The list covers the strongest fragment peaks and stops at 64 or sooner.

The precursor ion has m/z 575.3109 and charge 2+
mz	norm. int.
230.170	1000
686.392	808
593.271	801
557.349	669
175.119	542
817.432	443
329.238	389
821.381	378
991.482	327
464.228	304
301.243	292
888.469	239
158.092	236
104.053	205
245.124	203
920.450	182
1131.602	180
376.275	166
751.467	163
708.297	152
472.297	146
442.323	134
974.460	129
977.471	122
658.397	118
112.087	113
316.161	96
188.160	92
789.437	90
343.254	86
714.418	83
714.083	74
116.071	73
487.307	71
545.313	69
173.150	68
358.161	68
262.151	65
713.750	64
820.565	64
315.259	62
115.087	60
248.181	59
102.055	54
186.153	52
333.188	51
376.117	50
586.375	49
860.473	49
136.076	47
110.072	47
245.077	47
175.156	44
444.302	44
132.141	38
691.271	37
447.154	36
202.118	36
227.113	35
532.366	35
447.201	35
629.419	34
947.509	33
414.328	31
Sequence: (tmt)-VIDEMASR (0.99)
Mods: a TMT 6/10/11-plex tag on the N-terminus | Cleavages seen: 7 of 7 | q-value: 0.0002 | Protein: Ribose-5-phosphate isomerase A (rpiA, P66694) | Position in protein: 109-116 | Protein's organism: Staphylococcus aureus | Measured neutral mass: 1148.607 Da
Explained peaks: immonium E = 102.055; immonium M = 104.053; immonium R-NH3 = 112.087; y1-NH3 = 158.092; y1 = 175.119; intact tag = 230.170; int DE = 245.077; y2-NH3 = 245.124; y2 = 262.151; a1 = 301.243; y3-NH3 = 316.161; b1 = 329.238; y3 = 333.188; int IDE = 358.161; int DEM = 376.117; a2 = 414.328; b2 = 442.323; int DEMA = 447.154; y4-NH3 = 447.201; y4 = 464.228; b3 = 557.349; y5 = 593.271; a4 = 658.397; b4 = 686.392; y6-NH3 = 691.271; y6 = 708.297; a5 = 789.437; b5 = 817.432; y7 = 821.381; a6 = 860.473; b6 = 888.469

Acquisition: The sample comes from Staphylococcus aureus. The sample: tmt mix: ticagrelor doses and temperatures (2D thermal proteome profiling). The digesting enzyme was trypsin. These spectra were measured on Q Exactive.